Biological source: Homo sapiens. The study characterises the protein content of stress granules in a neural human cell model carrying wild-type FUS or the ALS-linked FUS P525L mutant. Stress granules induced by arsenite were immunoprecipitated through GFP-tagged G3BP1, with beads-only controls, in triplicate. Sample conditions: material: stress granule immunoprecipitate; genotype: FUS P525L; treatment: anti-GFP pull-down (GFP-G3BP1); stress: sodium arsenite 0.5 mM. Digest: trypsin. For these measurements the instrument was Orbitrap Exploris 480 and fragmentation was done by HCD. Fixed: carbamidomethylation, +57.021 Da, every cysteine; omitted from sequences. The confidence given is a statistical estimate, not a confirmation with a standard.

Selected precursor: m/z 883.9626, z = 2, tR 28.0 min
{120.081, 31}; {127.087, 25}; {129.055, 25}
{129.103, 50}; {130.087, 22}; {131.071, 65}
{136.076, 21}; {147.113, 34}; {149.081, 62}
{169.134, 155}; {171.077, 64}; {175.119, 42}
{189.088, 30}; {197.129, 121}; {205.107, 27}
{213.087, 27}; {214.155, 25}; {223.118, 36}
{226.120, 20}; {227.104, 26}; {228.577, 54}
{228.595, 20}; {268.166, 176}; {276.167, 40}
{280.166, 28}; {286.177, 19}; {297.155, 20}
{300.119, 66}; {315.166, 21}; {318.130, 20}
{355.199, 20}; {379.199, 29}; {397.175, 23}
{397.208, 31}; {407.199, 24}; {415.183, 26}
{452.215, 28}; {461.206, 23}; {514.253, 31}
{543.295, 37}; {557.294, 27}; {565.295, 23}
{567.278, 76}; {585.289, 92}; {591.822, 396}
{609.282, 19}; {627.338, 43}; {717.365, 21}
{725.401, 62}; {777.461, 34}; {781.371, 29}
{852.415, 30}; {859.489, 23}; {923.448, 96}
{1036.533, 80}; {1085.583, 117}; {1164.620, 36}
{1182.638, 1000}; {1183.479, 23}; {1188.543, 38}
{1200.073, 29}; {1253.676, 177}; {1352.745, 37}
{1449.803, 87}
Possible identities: {"STEPVAPPEQLSEAALK": 0.99}
Chemical formula: C77H127N19O28 | Monoisotopic mass: 1765.9098 Da | Precursor error: +0.5 ppm | Matched intensity: 74% | Protein: Centrosomal protein of 164 kDa (CEP164, Q9UPV0) | Protein positions: 577-593 | Protein's organism: Homo sapiens | Measured neutral mass: 1765.911 Da | Residues whose order the peaks leave open: S1-T2, P8-E9, Q10-L16
Identified fragments: [(147.113, "y(1) +K"), (859.489, "y(8)"), (1085.583, "y(10) +PE"), (543.295, "y(10) 2+"), (1182.638, "y(11) +P"), (591.822, "y(11) 2+"), (1253.676, "y(12) +A"), (627.338, "y(12) 2+"), (1352.745, "y(13) +V"), (1449.803, "y(14) +P"), (725.401, "y(14) 2+"), (189.088, "b(2) +ST"), (318.130, "b(3) +E"), (415.183, "b(4) +P"), (514.253, "b(5) +V"), (585.289, "b(6) +A"), (129.103, "y(1)-H2O"), (130.087, "y(1)-NH3"), (1164.620, "y(11)-H2O"), (171.077, "b(2)-H2O"), (300.119, "b(3)-H2O"), (397.175, "b(4)-H2O"), (567.278, "b(6)-H2O"), (557.294, "a(6)"), (169.134, "int PV-CO"), (197.129, "int PV"), (227.104, "int EP"), (268.166, "int PVA"), (397.208, "int EPVA"), (452.215, "int PPEQ"), (565.295, "int PPEQL")]